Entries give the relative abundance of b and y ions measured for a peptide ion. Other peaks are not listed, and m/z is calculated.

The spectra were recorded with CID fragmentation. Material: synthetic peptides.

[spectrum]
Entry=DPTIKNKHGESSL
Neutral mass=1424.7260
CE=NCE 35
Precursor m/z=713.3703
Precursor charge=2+
m/e;height %;annotation
213.087;1;b2
219.134;1;y2
306.166;1;y3
314.135;1;b3
315.148;1;y6^2
335.182;1;b6^2
399.229;1;b7^2
427.219;1;b4
435.209;1;y4
436.217;1;y8^2
467.759;1;b8^2
492.230;1;y5
496.270;1;b9^2
500.265;1;y9^2
555.314;1;b5
556.807;1;y10^2
560.791;2;b10^2
604.307;2;b11^2
607.330;4;y11^2
629.289;10;y6
647.823;6;b12^2
655.857;100;y12^2
669.357;1;b6
757.384;1;y7
797.452;3;b7
871.427;5;y8
934.510;1;b8
991.532;1;b9
999.522;5;y9
1112.606;1;y10
1120.575;1;b10
1213.654;1;y11
1294.639;1;b12

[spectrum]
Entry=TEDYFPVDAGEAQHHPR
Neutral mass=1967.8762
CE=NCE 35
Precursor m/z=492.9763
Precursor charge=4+
m/e;height %;annotation
175.119;1;y1
205.119;1;y3^2
225.454;1;y5^3
231.098;4;b2
249.133;1;y6^3
272.172;1;y2
311.155;1;y8^3
334.834;2;y9^3
337.678;1;y5^2
346.124;1;b3
373.176;9;y10^3
373.196;9;y6^2
409.231;1;y3
438.550;32;y12^3
466.228;12;y8^2
487.573;2;y13^3
501.747;7;y9^2
509.188;5;b4
546.290;1;y4
559.260;100;y10^2
566.578;1;b15^3
580.269;8;y15^3
598.929;1;b16^3
608.794;11;y11^2
623.283;1;y16^3
656.256;16;b5
657.321;32;y12^2
674.348;1;y5
730.855;8;y13^2
745.385;1;y6
753.309;15;b6
780.834;1;b14^2
812.387;1;y14^2
852.377;2;b7
874.428;1;y7
967.404;1;b8
1038.442;1;b9

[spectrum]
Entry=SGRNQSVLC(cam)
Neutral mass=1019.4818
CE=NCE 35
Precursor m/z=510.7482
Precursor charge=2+
m/e;height %;annotation
145.061;1;b2
179.048;46;y1
208.106;1;b4^2
272.135;1;b5^2
292.133;70;y2
301.162;2;b3
365.186;3;b7^2
391.201;5;y3
415.205;3;b4
421.728;12;b8^2
467.232;3;y8^2
478.233;10;y4
543.263;12;b5
606.292;1;y5
630.295;8;b6
720.334;2;y6
729.364;94;b7
842.448;100;b8
876.436;1;y7
933.457;1;y8